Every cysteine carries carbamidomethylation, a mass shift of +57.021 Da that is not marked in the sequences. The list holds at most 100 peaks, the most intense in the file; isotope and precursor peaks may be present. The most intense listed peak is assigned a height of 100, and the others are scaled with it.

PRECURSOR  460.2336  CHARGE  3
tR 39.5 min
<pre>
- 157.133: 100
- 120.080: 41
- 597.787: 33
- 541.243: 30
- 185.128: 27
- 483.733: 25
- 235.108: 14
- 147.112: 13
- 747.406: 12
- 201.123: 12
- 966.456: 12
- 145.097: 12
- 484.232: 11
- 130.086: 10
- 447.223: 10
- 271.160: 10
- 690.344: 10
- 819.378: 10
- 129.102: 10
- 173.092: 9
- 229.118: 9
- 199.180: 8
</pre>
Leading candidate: ALLDFEDKNGEK
Confidence: 0.99
Molecular formula: C60H95N15O22
Precursor mass error: +1.0 ppm
Backbone bonds with an ion: 7 of 11
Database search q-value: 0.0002
From protein: Major vault protein (MVP, A0A8C0SNT7)
Order not fixed by the main ion series: A1-L2, D7-K8, N9-E11
Peaks accounted for: 120.080: F immonium; 129.102: y1-18; 130.086: y1-17; 147.112: y1; 157.133: a2; 185.128: b2; 201.123: int(LD-28); 229.118: int(LD); 447.223: y4; 483.733: y8^2; 484.232: y8^2 13C; 541.243: y9^2; 597.787: y10^2; 690.344: y6; 819.378: y7; 966.456: y8

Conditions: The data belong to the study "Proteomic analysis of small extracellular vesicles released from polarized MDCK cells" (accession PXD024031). The sample under study is from Canis lupus familiaris. Conditions of this sample: strain: MDCK; material: small extracellular vesicles (100,000 g pellet) from conditioned medium; medium: culture medium without fetal bovine serum. Digest: trypsin. The peptides were measured on Q Exactive.